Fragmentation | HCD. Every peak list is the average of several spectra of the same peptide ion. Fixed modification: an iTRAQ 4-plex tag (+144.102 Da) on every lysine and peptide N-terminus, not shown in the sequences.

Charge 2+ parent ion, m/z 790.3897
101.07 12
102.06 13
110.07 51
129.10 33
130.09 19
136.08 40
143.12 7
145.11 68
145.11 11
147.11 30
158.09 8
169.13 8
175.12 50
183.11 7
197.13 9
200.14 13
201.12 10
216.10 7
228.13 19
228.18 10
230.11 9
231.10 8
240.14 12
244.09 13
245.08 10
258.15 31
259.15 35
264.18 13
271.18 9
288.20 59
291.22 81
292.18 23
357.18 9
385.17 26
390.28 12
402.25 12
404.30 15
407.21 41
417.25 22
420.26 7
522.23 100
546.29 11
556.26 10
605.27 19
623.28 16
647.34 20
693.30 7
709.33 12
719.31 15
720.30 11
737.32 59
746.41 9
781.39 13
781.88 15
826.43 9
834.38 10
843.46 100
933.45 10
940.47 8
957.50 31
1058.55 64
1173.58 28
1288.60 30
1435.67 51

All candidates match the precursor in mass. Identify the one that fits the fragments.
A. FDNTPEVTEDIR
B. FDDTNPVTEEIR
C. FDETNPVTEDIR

(B)
Matches among the b and y ions: 6 for A, 18 for B and 6 for C.

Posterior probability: 0.99
Peak assignments: y1 175.12, y2 288.20, y3 417.25, y4 546.29, y5 647.34, y6 746.41, y7 843.46, y8 957.50, y9 1058.55, y10 1173.58, y11 1288.60, b1 292.18, b2 407.21, b3 522.23, b4 623.28, b5 737.32, b6 834.38, b7 933.45, y1-17 158.09, y2-17 271.18, y7-17 826.43, y8-17 940.47, b4-18 605.27, b5-18 719.31, b5-17 720.30, a1 264.18, a5 709.33, prec-18^2 781.39, prec-17^2 781.88, PV-28 internal 169.13, VT-18 internal 183.11, PV internal 197.13, VT internal 201.12, TN internal 216.10, TE internal 231.10, PVTEE internal 556.26, immonium E 102.06, tag ion 145.11